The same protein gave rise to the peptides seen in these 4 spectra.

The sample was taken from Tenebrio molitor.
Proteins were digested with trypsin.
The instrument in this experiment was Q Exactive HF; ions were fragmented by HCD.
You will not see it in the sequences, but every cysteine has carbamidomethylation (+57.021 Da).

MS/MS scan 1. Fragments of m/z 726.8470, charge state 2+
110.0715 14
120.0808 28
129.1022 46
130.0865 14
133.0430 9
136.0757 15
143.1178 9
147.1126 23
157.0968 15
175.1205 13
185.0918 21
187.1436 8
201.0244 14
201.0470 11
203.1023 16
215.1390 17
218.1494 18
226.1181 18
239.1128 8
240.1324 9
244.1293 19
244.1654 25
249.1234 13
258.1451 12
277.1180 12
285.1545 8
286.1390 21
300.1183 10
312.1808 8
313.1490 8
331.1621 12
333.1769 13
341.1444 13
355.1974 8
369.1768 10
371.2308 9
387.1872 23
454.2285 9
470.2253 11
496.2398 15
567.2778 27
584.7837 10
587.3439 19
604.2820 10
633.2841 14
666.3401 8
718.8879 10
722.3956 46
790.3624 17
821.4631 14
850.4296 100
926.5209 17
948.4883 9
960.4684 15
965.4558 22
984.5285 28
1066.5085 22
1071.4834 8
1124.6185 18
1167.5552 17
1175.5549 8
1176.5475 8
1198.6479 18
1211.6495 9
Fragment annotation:
| m/z | ion |
|---|---|
| 147.1126 | y1 |
| 218.1494 | y2 |
| 333.1769 | y3 |
| 496.2398 | y4 |
| 567.2778 | y5 |
| 666.3401 | y6 |
| 850.4296 | y8 |
| 965.4558 | y9 |
| 1066.5085 | y10 |
| 1167.5552 | y11 |
| 286.1390 | b3 |
| 387.1872 | b4 |
| 129.1022 | y1-H2O |
| 130.0865 | y1-NH3 |
| 369.1768 | b4-H2O |
| 470.2253 | b5-H2O |
| 258.1451 | a3 |
| 300.1183 | int. DPS |
| 355.1974 | int. PSVA |
| 633.2841 | int. PSVAYD |
| 136.0757 | Imm-Y |
Sequence: GDITTDPSVAYDAK
Confidence in the match: 0.99
Competing matches: -

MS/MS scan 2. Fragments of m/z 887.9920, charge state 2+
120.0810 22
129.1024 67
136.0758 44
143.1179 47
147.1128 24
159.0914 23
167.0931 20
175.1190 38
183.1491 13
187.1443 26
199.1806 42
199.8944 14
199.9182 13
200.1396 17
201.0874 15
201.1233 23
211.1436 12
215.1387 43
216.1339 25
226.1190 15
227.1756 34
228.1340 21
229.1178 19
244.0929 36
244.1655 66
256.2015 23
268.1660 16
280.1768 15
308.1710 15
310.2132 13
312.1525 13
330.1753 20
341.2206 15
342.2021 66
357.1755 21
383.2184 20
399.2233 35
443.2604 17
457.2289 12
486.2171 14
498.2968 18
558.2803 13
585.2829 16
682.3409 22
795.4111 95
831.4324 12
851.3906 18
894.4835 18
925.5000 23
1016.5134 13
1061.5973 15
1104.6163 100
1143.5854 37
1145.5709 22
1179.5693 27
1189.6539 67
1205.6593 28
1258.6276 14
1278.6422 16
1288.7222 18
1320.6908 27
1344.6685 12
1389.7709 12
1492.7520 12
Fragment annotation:
| m/z | ion |
|---|---|
| 175.1190 | y1 |
| 383.2184 | y3 |
| 795.4111 | y7 |
| 894.4835 | y8 |
| 1104.6163 | y10 |
| 1205.6593 | y11 |
| 1320.6908 | y12 |
| 227.1756 | b2 |
| 342.2021 | b3 |
| 199.1806 | a2 |
| 310.2132 | int. PIV |
| 457.2289 | int. LDID |
Sequence: ILDIDTPIVPLSDAHR
Confidence in the match: 0.99
Competing matches: -

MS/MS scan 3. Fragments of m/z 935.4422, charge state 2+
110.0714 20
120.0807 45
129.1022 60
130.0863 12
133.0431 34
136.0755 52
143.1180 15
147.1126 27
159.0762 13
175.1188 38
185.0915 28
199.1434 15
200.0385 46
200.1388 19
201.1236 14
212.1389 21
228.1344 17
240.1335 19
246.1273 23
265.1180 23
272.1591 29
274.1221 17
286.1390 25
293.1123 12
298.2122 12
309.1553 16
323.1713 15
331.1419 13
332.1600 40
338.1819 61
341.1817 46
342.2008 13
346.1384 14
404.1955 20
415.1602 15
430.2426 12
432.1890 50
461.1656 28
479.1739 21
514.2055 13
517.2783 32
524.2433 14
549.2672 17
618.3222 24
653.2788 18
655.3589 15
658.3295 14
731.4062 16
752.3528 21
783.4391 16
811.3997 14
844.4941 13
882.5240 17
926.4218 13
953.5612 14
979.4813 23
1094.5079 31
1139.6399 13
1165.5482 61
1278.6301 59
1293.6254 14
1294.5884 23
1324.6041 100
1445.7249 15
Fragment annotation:
| m/z | ion |
|---|---|
| 175.1188 | y1 |
| 338.1819 | y2 |
| 524.2433 | y4 |
| 653.2788 | y5 |
| 752.3528 | y6 |
| 979.4813 | y8 |
| 1094.5079 | y9 |
| 1165.5482 | y10 |
| 1278.6301 | y11 |
| 293.1123 | b2 |
| 479.1739 | b4 |
| 346.1384 | b3-H2O |
| 461.1656 | b4-H2O |
| 265.1180 | a2 |
| 298.2122 | int. ILA |
| 342.2008 | int. DIL |
| 136.0755 | Imm-Y |
Sequence: EYADILADNLVEADYR
Confidence in the match: 0.90
Competing matches: -

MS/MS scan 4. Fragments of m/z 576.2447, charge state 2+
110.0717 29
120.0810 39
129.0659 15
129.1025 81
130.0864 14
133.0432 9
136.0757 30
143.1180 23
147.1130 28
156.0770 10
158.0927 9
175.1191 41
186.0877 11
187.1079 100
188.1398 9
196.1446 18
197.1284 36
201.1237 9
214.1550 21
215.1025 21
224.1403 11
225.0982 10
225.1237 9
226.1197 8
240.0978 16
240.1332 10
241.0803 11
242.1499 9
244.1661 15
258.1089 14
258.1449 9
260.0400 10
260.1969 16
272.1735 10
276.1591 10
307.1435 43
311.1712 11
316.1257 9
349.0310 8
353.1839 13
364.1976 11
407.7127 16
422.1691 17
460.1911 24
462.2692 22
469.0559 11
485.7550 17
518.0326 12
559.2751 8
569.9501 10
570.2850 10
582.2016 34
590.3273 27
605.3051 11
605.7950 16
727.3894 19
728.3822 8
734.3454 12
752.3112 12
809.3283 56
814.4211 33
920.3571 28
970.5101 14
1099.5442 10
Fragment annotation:
| m/z | ion |
|---|---|
| 147.1130 | y1 |
| 307.1435 | y2 |
| 422.1691 | y3 |
| 582.2016 | y4 |
| 752.3112 | y6 |
| 809.3283 | y7 |
| 215.1025 | b2 |
| 570.2850 | b6 |
| 129.1025 | y1-H2O |
| 130.0864 | y1-NH3 |
| 920.3571 | y8-NH3 |
| 460.1911 | y8-H2O²⁺ |
| 187.1079 | a2 |
| 133.0432 | Imm-C(cam) |
Sequence: DVQGGLCDCK
Confidence in the match: 0.99
Competing matches: -
Apparently also in the isolation window: QLQEQEGVSHQSVTR, charge 3, m/z 575.96; its peaks: y1 175.1191, b2 242.1499, y4 462.2692, y5 590.3273, y6 727.3894, y7 814.4211, y9 970.5101, y10 1099.5442

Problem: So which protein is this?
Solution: Malate dehydrogenase (GEV33_010944, A0A8J6HCG0).